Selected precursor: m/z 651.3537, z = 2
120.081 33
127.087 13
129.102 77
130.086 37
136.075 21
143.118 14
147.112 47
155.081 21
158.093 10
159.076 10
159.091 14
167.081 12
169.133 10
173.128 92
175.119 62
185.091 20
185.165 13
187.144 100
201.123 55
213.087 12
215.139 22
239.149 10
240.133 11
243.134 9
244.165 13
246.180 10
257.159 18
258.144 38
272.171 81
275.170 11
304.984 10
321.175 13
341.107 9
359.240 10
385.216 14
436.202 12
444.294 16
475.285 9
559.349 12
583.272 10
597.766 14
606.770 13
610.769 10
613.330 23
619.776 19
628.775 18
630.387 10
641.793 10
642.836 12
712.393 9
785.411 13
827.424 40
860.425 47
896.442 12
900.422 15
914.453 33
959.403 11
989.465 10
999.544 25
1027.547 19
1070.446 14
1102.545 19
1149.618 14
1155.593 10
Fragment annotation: y1 +K (147.112), y2 +Q (275.170), y4 +SL (475.285), b3 +RLD (385.216), b5 +LD (613.330), b6 +V (712.393), b7 +D (827.424), b8 +S (914.453), b9 +L (1027.547), b10 +Q (1155.593), y1-18 (129.102), y1-17 (130.086), y2-18 (257.159), y2-17 (258.144), b8-18 (896.442), a9 (999.544), parent-17^2 (642.836)
Sequence: RLDLDVDSLQK 99%
Chemical formula: C55H96N16O20; Mass error: -4.5 ppm; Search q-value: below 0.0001; Organism: Mus musculus; Measured neutral mass: 1300.693 Da; Order not fixed by the main ion series: R1-D3, L4-D5

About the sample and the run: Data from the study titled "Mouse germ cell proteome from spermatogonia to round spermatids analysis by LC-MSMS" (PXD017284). The sample was sourced from Mus musculus. Sample conditions: material: male germ cells; fraction: fraction 1. The digestion used trypsin. Precursors were fragmented using HCD; instrument: Q Exactive HF.